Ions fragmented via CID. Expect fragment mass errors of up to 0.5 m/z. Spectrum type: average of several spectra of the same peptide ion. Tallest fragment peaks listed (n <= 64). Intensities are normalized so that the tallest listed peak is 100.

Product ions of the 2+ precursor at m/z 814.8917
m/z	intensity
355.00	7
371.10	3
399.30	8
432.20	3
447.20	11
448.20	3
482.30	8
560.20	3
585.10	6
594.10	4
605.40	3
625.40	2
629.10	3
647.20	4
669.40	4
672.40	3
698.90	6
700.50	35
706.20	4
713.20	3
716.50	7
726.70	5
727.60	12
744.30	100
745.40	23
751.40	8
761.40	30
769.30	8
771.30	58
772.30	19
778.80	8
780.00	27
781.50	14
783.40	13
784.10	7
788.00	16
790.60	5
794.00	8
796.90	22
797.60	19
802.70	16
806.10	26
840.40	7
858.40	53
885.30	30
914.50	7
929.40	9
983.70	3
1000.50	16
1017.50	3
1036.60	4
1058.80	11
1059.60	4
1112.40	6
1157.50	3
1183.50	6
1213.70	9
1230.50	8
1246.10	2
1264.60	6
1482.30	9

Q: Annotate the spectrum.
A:
y4 447.20
y5 560.20
y6 647.20
y7 744.30
y8 858.40
y9 929.40
y10 1000.50
y12 1230.50
b6 629.10
b7 700.50
b8 771.30
b9 885.30
y8-18 840.40
y11-17 1112.40
b5-18 482.30
a4 371.10
a7 672.40
precursor-18^2+ 806.10
y4 M+1 448.20
y7 M+1 745.40
b8 M+1 772.30

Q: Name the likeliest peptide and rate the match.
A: Q(-17.03)STVTEAANPSLNGEK (confidence 99%)

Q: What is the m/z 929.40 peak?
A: The annotation at m/z 929.40 is y9, which stands for the last 9 residues (ANPSLNGEK), charge 1+.